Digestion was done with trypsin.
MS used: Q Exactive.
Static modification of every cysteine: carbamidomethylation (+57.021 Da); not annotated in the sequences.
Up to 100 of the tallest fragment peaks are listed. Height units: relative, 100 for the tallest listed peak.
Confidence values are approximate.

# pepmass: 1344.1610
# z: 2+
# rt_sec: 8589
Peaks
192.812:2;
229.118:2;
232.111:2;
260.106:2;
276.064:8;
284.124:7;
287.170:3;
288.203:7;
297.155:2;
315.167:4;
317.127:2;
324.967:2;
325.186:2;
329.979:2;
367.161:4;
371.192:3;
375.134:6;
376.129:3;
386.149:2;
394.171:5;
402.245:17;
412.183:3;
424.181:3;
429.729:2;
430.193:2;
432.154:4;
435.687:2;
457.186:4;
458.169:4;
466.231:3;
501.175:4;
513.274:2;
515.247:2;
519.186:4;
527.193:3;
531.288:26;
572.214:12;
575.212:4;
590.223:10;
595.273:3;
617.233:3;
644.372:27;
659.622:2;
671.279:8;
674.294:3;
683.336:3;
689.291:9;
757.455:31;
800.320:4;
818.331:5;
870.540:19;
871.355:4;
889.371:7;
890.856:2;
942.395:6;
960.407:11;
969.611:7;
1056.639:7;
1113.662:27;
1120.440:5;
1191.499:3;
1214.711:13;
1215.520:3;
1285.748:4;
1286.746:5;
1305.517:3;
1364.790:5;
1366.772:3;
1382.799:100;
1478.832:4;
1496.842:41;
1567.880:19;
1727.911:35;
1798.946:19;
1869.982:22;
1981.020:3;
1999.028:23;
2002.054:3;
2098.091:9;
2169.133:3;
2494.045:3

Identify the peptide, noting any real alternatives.
DCVGSAVEAACANPATGSVILLENLR, 99%

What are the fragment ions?
- 1382.799: y13+
- 1496.842: y14+
- 1727.911: y16+
- 757.455: y6+
- 1113.662: y10+
- 644.372: y5+
- 531.288: y4+
- 1999.028: y19+
- 1869.982: y18+
- 1567.880: y15+
- 1798.946: y17+
- 870.540: y7+
- 402.245: y3+
- 1214.711: y11+
- 572.214: b6-H2O+
- 960.407: b10+
- 590.223: b6+
- 2098.091: y20+
- 689.291: b7+
- 276.064: b2+
- 671.279: b7-H2O+
- 288.203: y2+
- 889.371: b9+
- 969.611: y8+
- 1056.639: y9+
- 375.134: b3+
- 942.395: b10-H2O+
- 818.331: b8+
- 1364.790: y13-H2O+
- 1120.440: b11+
- 1286.746: y12+ 13C
- 501.175: b5-H2O+
- 519.186: b5+
- 432.154: b4+
- 800.320: b8-H2O+
- 1285.748: y12+
- 871.355: b9-H2O+
- 1478.832: y14-H2O+
- 315.167: internal VGSA
- 1305.517: b13+
- 371.192: internal AVEA
- 1981.020: y19-H2O+
- 2169.133: y21+
- 260.106: internal CV
- 232.111: internal CV-CO
- 317.127: internal CVG
- 513.274: y4-H2O+
- 229.118: internal VE

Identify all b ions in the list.
b2, b3, b4, b5, b6, b7, b8, b9, b10, b11 and b13.

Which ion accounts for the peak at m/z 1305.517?
At m/z 1305.517: b13+, corresponding to the first 13 residues (DCVGSAVEAACAN), charge 1+.

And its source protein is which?
Phosphoglycerate kinase (PGK2, A0A671UGW5), residues 98 to 123.

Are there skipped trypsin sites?
There are none.